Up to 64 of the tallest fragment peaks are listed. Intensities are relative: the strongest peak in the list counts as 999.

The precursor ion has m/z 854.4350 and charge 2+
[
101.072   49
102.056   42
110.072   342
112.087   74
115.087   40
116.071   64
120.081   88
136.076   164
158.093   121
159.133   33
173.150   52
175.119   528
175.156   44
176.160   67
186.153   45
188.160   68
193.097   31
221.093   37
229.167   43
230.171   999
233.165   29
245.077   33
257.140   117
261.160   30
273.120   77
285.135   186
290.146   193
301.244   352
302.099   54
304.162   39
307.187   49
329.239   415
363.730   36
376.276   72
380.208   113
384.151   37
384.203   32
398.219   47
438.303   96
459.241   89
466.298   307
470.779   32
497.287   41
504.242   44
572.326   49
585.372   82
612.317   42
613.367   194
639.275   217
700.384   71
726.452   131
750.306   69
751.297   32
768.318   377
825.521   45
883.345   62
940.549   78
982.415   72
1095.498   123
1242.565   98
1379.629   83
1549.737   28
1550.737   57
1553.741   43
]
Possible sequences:
1. [TMT6plex]-VHFLVDEGYEDR (confidence 0.99)
PTMs: a TMT 6/10/11-plex tag on the N-terminus
Error: +5.1 ppm
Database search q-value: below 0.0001
Protein's organism: Mus musculus
Matched peaks: 175.12: y(1) | 290.15: y(2) | 639.28: y(5) | 768.32: y(6) | 883.35: y(7) | 982.42: y(8) | 1095.50: y(9) | 1242.57: y(10) | 1379.63: y(11) | 329.24: b(1) | 466.30: b(2) | 613.37: b(3) | 726.45: b(4) | 825.52: b(5) | 940.55: b(6) | 470.78: b(6)++ | 158.09: y(1)-NH3 | 273.12: y(2)-NH3 | 750.31: y(6)-H2O | 751.30: y(6)-NH3 | 301.24: a(1) | 438.30: a(2) | 585.37: a(3) | 193.10: internal GY-CO | 221.09: internal GY | 233.17: internal FL-CO | 245.08: internal DE | 257.14: internal HF-CO | 261.16: internal FL | 285.14: internal HF | 302.10: internal DEG | 398.22: internal HFL | 497.29: internal HFLV | 102.06: immonium E | 110.07: immonium H | 112.09: immonium R-NH3 | 120.08: immonium F | 136.08: immonium Y | 230.17: intact tag

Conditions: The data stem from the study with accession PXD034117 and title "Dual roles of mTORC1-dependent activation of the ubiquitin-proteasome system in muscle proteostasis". Source species: Mus musculus. Conditions of this sample: material: skeletal muscle. Proteolysis was carried out with trypsin. These spectra were measured on Q Exactive HF.